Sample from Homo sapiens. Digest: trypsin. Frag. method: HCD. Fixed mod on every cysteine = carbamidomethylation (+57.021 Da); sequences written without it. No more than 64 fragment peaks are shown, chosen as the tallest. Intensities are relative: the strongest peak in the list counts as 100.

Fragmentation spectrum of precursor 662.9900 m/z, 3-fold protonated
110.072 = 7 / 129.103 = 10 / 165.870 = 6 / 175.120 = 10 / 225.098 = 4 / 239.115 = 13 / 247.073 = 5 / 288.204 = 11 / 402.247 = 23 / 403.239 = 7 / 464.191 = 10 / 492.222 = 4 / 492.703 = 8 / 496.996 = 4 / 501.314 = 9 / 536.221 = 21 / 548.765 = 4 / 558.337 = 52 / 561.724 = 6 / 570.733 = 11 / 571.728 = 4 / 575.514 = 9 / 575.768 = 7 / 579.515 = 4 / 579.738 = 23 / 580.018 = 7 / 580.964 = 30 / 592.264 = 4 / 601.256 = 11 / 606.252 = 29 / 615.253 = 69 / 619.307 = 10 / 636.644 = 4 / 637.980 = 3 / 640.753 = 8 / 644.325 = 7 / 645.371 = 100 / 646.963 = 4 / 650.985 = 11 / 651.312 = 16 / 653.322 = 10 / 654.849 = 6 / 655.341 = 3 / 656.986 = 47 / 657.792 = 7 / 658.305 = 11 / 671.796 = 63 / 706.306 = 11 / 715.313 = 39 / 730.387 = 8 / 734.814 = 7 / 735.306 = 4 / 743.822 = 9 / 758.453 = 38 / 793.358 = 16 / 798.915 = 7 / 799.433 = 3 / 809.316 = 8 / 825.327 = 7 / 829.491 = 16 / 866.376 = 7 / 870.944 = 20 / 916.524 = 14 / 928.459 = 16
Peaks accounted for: 110.072 [Imm-H] | 175.120 [y1] | 225.098 [int. SH] | 247.073 [b2] | 288.204 [y2] | 402.247 [y4] | 464.191 [b8^2] | 492.703 [b9^2] | 501.314 [y5] | 536.221 [b10^2] | 558.337 [y6] | 570.733 [b11-18^2] | 579.738 [b11^2] | 580.964 [y18^3] | 606.252 [b12-18^2] | 615.253 [b12^2] | 619.307 [y19^3] | 645.371 [y7] | 656.986 [precursor-18^3] | 671.796 [b13^2] | 706.306 [b14-18^2] | 715.313 [b14^2] | 730.387 [y15^2] | 734.814 [b15-18^2] | 735.306 [b15-17^2] | 743.822 [b15^2] | 758.453 [y8] | 793.358 [b16^2] | 798.915 [y16^2] | 829.491 [y9] | 870.944 [y18^2] | 916.524 [y10] | 928.459 [y19^2]
Interpretation: MN[Deamidated]GSHRDQGSSALSGVGGIR
Probability correct: 0.99
Precursor error: +7.3 ppm
Backbone bonds with an ion: 15 of 19
From protein: DNA-binding protein Ikaros (IKZF1, Q13422)
Position in protein: 92-111
Observed mass: 1985.948 Da